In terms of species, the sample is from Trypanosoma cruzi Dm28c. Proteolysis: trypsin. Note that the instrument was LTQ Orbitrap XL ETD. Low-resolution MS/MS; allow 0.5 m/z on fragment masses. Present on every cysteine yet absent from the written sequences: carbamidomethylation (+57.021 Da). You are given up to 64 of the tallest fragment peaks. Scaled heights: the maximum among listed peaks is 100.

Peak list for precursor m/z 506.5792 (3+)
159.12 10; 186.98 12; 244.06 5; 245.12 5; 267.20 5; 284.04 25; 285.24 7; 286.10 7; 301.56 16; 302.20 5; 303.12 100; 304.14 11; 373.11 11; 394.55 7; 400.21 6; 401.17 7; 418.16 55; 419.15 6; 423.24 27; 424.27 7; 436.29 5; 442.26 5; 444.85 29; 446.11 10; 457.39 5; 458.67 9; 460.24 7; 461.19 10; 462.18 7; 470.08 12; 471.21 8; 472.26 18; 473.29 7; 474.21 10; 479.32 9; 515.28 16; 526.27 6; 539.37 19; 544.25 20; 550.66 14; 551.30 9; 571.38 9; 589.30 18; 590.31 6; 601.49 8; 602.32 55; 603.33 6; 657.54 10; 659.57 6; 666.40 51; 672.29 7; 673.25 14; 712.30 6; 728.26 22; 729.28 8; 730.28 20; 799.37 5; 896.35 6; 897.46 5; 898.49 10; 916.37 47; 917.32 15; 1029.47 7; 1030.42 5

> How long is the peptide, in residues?
It has 13 residues.

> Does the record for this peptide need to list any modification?
No.

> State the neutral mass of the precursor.
1516.716 Da, where the mass equals 3 times (m/z − 1.00728).

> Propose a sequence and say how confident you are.
- SVEEVEGWLADQR [near certain, 99%]

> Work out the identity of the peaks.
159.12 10 [?]; 186.98 12 [b2]; 244.06 5 [?]; 245.12 5 [y4(2+)]; 267.20 5 [?]; 284.04 25 [?]; 285.24 7 [?]; 286.10 7 [?]; 301.56 16 [y5(2+)]; 302.20 5 [?]; 303.12 100 [y2]; 304.14 11 [?]; 373.11 11 [?]; 394.55 7 [?]; 400.21 6 [y3-H2O]; 401.17 7 [y3-NH3]; 418.16 55 [y3]; 419.15 6 [y3+i]; 423.24 27 [y7(2+)]; 424.27 7 [?]; 436.29 5 [?]; 442.26 5 [?]; 444.85 29 [?]; 446.11 10 [?]; 457.39 5 [?]; 458.67 9 [b8(2+)]; 460.24 7 [?]; 461.19 10 [?]; 462.18 7 [?]; 470.08 12 [?]; 471.21 8 [?]; 472.26 18 [y4-NH3]; 473.29 7 [y4-NH3+i]; 474.21 10 [?]; 479.32 9 [?]; 515.28 16 [b9(2+)]; 526.27 6 [b5-H2O]; 539.37 19 [?]; 544.25 20 [b5]; 550.66 14 [b10(2+)]; 551.30 9 [?]; 571.38 9 [?]; 589.30 18 [?]; 590.31 6 [?]; 601.49 8 [?]; 602.32 55 [y5]; 603.33 6 [y5+i]; 657.54 10 [?]; 659.57 6 [?]; 666.40 51 [y11(2+)]; 672.29 7 [b12(2+)]; 673.25 14 [b6]; 712.30 6 [b7-H2O]; 728.26 22 [?]; 729.28 8 [?]; 730.28 20 [b7]; 799.37 5 [?]; 896.35 6 [?]; 897.46 5 [?]; 898.49 10 [?]; 916.37 47 [b8]; 917.32 15 [b8+i]; 1029.47 7 [b9]; 1030.42 5 [b9+i]

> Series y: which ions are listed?
y2, y3, y4, y5, y7 and y11.

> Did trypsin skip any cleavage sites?
No, none.

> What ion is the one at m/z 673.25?
Ion: b6. m/z: 673.25. Corresponds to the first 6 residues (SVEEVE), charge 1+.